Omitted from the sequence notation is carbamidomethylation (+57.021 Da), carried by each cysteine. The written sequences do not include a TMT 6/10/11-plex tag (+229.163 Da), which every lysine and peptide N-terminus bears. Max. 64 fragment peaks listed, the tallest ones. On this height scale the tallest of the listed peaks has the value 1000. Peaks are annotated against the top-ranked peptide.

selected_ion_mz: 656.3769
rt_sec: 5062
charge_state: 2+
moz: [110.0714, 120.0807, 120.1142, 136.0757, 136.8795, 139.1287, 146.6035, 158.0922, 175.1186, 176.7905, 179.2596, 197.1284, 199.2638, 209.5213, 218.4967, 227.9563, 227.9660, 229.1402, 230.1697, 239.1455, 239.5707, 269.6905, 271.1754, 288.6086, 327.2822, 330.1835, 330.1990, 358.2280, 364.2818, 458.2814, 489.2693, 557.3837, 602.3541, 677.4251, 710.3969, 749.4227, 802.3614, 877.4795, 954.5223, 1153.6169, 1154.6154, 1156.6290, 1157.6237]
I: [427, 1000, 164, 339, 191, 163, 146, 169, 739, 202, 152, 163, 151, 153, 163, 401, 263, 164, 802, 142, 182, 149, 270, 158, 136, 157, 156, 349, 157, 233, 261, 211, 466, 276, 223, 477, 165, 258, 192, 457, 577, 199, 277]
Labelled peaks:
175.1186	y1
710.3969	y5
954.5223	y7
358.2280	b1
489.2693	b2
602.3541	b3
749.4227	b4
877.4795	b5
158.0922	y1-NH3
271.1754	y2-NH3
120.0807	Imm-F
230.1697	whole tag
Candidate: QMIFQFIR (confident, 99%)
Modifications: only the fixed ones
Monoisotopic mass: 1310.7372 Da
Intensity explained: 43%
Bond coverage: 6 of 7
Measured neutral mass: 1310.739 Da
Order not fixed by the main ion series: F6-I7

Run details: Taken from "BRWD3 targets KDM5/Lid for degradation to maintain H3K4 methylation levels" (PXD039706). Sampled organism(s): Drosophila melanogaster. Recorded for this sample: material: embryos; time: 18-24 h after egg laying; extract: anti-HA immunoprecipitation; mixed conditions: BRWD3-HA IP and Oregon-R control IP, 3 replicates each. The proteins were cleaved with trypsin. Measured on Orbitrap Fusion (HCD).